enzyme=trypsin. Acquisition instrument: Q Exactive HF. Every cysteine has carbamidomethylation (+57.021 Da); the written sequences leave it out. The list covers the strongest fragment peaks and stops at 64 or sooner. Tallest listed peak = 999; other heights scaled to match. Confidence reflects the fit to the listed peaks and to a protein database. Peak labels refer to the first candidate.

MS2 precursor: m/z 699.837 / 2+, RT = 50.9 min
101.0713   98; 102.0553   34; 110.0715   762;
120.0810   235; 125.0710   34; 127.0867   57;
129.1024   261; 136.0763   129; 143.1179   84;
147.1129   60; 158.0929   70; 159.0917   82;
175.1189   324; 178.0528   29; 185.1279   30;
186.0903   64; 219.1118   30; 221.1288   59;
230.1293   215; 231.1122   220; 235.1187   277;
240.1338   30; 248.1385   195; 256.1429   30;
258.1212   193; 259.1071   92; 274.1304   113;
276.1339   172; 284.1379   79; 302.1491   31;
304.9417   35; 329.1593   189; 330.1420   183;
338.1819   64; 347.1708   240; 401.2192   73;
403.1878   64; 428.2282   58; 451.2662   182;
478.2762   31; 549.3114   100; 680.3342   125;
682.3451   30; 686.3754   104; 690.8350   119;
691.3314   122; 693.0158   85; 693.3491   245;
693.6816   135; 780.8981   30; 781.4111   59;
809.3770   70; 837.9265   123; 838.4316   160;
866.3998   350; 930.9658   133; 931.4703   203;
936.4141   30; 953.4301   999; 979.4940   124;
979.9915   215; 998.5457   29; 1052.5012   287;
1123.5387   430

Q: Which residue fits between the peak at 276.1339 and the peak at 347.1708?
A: The gap amounts to 71.0369; the matching residue is alanine (A) at residue mass 71.0371.

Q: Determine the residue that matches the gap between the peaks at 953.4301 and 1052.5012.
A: The difference is 99.0711, which corresponds to valine (V), residue mass 99.0684.

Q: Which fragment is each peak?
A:
101.0713 → a1+
102.0553 → immonium E
120.0810 → immonium F
136.0763 → immonium Y
158.0929 → y1-NH3+
175.1189 → y1+
219.1118 → int FA
248.1385 → a2+
258.1212 → b2-H2O+
259.1071 → b2-NH3+
276.1339 → b2+
329.1593 → b3-H2O+
330.1420 → b3-NH3+
338.1819 → y2+
347.1708 → b3+
428.2282 → b4-H2O+
451.2662 → y3+
680.3342 → y5+
690.8350 → precursor-H2O++
691.3314 → precursor-H2O++ M+1
809.3770 → y6+
866.3998 → y7+
953.4301 → y8+
1052.5012 → y9+
1123.5387 → y10+

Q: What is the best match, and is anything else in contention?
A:
1. QFAVSGENDLYR (prob. 99%)
Probably co-isolated: HPWNAGYRDNVVHAVFGR [z=3] - b2+ 235.1187, y4+ 478.2762, y5+ 549.3114, y6+ 686.3754, y9+ 998.5457